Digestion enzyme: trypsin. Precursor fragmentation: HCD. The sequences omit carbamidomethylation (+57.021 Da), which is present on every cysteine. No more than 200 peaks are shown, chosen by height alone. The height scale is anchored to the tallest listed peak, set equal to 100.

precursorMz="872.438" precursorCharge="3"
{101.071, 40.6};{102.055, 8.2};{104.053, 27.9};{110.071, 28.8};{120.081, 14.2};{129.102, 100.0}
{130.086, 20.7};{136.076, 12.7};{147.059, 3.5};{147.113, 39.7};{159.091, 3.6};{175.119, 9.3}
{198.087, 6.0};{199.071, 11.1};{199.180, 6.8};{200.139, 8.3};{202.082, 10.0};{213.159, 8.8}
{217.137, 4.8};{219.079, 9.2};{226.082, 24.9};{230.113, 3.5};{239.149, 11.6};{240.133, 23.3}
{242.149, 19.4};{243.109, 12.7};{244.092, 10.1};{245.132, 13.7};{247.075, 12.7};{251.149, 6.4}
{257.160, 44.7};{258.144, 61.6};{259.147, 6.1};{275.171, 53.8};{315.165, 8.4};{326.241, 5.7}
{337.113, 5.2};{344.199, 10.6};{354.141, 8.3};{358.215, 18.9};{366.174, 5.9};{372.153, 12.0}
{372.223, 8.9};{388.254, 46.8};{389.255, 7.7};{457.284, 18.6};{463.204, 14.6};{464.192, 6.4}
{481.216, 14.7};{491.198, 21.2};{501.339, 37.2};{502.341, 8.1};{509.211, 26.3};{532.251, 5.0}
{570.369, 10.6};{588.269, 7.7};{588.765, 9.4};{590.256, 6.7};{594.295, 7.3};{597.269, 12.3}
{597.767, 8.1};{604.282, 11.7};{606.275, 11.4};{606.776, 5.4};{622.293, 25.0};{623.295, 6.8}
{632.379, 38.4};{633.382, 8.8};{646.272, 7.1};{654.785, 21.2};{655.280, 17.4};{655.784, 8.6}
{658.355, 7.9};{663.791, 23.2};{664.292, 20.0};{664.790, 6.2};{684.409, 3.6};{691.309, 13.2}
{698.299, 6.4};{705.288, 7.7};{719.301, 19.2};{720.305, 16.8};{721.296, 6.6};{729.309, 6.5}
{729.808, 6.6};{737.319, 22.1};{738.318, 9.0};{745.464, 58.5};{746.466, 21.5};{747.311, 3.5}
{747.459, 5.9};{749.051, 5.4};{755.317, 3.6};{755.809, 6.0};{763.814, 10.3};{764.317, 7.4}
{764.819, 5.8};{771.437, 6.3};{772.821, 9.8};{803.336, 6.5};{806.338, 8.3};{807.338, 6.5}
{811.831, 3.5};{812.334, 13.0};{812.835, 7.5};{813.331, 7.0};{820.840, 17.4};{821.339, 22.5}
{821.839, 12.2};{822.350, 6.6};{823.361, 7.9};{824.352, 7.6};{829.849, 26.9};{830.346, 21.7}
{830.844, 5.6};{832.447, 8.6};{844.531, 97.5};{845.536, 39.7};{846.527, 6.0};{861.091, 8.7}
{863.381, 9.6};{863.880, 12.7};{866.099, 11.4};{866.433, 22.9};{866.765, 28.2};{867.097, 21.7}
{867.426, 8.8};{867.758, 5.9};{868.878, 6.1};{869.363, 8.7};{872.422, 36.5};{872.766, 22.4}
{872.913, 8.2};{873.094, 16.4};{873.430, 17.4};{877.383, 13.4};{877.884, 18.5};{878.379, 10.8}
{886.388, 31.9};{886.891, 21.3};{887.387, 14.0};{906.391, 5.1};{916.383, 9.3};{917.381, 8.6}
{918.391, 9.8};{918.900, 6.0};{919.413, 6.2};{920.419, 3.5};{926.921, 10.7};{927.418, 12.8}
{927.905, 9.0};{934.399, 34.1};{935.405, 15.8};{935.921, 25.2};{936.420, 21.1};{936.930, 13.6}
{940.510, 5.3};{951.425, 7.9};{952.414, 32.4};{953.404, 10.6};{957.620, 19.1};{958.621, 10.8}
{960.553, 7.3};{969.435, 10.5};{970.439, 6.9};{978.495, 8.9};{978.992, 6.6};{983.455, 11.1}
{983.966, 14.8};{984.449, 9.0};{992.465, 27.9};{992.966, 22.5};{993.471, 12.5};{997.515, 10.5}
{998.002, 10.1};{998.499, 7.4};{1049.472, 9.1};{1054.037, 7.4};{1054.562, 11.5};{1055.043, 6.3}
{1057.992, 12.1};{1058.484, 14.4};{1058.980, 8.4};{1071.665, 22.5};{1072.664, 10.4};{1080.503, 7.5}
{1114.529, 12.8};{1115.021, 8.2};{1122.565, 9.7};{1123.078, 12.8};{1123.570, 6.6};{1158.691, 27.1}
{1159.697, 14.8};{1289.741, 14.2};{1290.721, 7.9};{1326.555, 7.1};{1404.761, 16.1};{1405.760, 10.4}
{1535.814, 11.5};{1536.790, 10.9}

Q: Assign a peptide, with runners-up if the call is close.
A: {"ENQHLDSQKMDMSNIVLMLIQK": 0.99}

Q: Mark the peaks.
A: 129.102 -> y1-H2O, 844.531 -> y7, 258.144 -> y2-NH3, 745.464 -> y6, 275.171 -> y2, 388.254 -> y3, 257.160 -> y2-H2O, 101.071 -> imm Q, 845.536 -> y7 M+1, 147.113 -> y1, 632.379 -> y5, 501.339 -> y4, 934.399 -> b8-H2O, 952.414 -> b8, 886.388 -> b15++, 110.071 -> imm H, 866.765 -> p-H2O+++ M+1, 104.053 -> imm M, 992.465 -> b17++, 1158.691 -> y10, 829.849 -> b14++, 509.211 -> b4, 935.921 -> b16++, 622.293 -> b5, 226.082 -> b2-H2O, 663.791 -> b11++, 866.433 -> p-H2O+++, 992.966 -> b17++ M+1, 821.339 -> b14-NH3++, 1071.665 -> y9, 737.319 -> b6, 830.346 -> b14++ M+1, 867.097 -> p-H2O+++ M+2, 746.466 -> y6 M+1, 886.891 -> b15++ M+1, 654.785 -> b11-H2O++, 491.198 -> b4-H2O, 936.420 -> b16++ M+1, 130.086 -> y1-NH3, 664.292 -> b11++ M+1, 242.149 -> IQ internal, 719.301 -> b6-H2O, 957.620 -> y8, 358.215 -> LML internal, 457.284 -> IVLM internal, 877.884 -> b15-NH3++, 820.840 -> b14-H2O++, 720.305 -> b6-H2O M+1, 1404.761 -> y12, 935.405 -> b8-H2O M+1, 1159.697 -> y10 M+1, 983.966 -> b17-NH3++, 481.216 -> a4, 1289.741 -> y11, 887.387 -> b15++ M+2, 245.132 -> LM internal, 936.930 -> b16++ M+2, 877.383 -> b15-H2O++, 1114.529 -> b19++, 927.418 -> b16-H2O++ M+1, 243.109 -> NQ internal, 247.075 -> MD internal, 993.471 -> b17++ M+2, 597.269 -> b10-H2O++, 821.839 -> b14-NH3++ M+1, 1057.992 -> b18++, 372.153 -> b3, 604.282 -> b5-H2O, 1535.814 -> y13, 606.275 -> b10++, 983.455 -> b17-H2O++, 878.379 -> b15-NH3++ M+1, 958.621 -> y8 M+1, 926.921 -> b16-H2O++, 344.199 -> VLM internal, 997.515 -> y17++, 1405.760 -> y12 M+1, 1072.664 -> y9 M+1, 763.814 -> b13-H2O++, 244.092 -> b2, 202.082 -> SN internal, 772.821 -> b13++, 1122.565 -> y19++, 219.079 -> MS internal, 1049.472 -> b18-NH3++, 738.318 -> b6 M+1, 213.159 -> IV internal, 867.426 -> p-H2O+++ M+3, 633.382 -> y5 M+1, 832.447 -> y14++, 315.165 -> SNI internal, 354.141 -> b3-H2O, 806.338 -> b7-H2O, 102.055 -> a1, 597.767 -> b10-H2O++ M+1, 502.341 -> y4 M+1, 389.255 -> y3 M+1, 824.352 -> b7, 1080.503 -> b9, 764.317 -> b13-H2O++ M+1, 1054.037 -> y18++, 594.295 -> a5, 1326.555 -> b11, 623.295 -> b5 M+1, 729.808 -> b12++ M+1, 807.338 -> b7-H2O M+1, 729.309 -> b12++, 251.149 -> HL internal, 664.790 -> b11++ M+2, 259.147 -> y2-NH3 M+1, 366.174 -> HLD internal, 764.819 -> b13-H2O++ M+2, 326.241 -> IVL internal, 830.844 -> b14++ M+2, 606.776 -> b10++ M+1, 532.251 -> b9-NH3++, 217.137 -> LM-CO internal